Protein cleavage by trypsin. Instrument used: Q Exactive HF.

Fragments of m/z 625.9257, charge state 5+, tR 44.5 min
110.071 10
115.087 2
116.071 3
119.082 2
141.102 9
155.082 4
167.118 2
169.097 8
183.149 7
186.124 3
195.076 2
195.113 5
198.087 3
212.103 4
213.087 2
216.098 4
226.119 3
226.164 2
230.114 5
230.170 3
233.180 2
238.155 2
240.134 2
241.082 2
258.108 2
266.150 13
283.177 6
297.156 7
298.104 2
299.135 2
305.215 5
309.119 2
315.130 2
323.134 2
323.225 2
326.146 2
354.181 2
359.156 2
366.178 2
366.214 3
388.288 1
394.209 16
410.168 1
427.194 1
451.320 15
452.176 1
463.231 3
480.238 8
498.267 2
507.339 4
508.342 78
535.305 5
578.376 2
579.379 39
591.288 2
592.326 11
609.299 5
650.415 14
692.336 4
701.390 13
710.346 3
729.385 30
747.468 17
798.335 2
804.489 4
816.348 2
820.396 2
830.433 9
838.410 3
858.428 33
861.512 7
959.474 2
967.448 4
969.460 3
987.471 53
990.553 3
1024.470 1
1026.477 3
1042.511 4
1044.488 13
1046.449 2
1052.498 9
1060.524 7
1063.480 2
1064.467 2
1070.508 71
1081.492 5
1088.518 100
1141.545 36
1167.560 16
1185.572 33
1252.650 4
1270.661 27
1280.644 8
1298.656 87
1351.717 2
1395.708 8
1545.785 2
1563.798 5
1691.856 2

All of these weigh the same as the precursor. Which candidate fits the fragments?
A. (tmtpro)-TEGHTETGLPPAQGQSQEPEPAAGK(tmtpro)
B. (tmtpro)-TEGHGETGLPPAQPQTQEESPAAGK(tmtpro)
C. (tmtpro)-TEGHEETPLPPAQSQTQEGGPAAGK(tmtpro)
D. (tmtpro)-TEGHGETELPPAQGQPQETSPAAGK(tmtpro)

Answer: C, (tmtpro)-TEGHEETPLPPAQSQTQEGGPAAGK(tmtpro).

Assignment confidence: 99%
Ion assignments: 110.071 (H immonium), 141.102 (internal-PA-CO), 155.082 (internal-GP), 167.118 (internal-PP-CO), 169.097 (internal-PA), 195.113 (internal-PP), 198.087 (internal-QS-H2O), 212.103 (internal-GGP), 216.098 (internal-QS), 226.119 (internal-GPA), 226.164 (y1++), 230.114 (internal-QT), 240.134 (internal-PAA), 258.108 (internal-QE), 266.150 (internal-PPA), 297.156 (internal-PAQ), 305.215 (intact tag), 315.130 (internal-QEG), 359.156 (internal-TQE), 394.209 (internal-PPAQ), 451.320 (y1+), 508.342 (y2+), 535.305 (b2+), 579.379 (y3+), 592.326 (b3+), 609.299 (internal-PPAQSQ), 650.415 (y4+), 701.390 (a4+), 729.385 (b4+), 747.468 (y5+), 804.489 (y6+), 830.433 (a5+), 858.428 (b5+), 861.512 (y7+), 959.474 (a6+), 969.460 (b6-H2O+), 987.471 (b6+), 990.553 (y8+), 1060.524 (a7+), 1070.508 (b7-H2O+), 1088.518 (b7+), 1167.560 (b8-H2O+), 1185.572 (b8+), 1270.661 (a9+), 1280.644 (b9-H2O+), 1298.656 (b9+), 1395.708 (b10+), 1545.785 (b12-H2O+), 1563.798 (b12+), 1691.856 (b13+)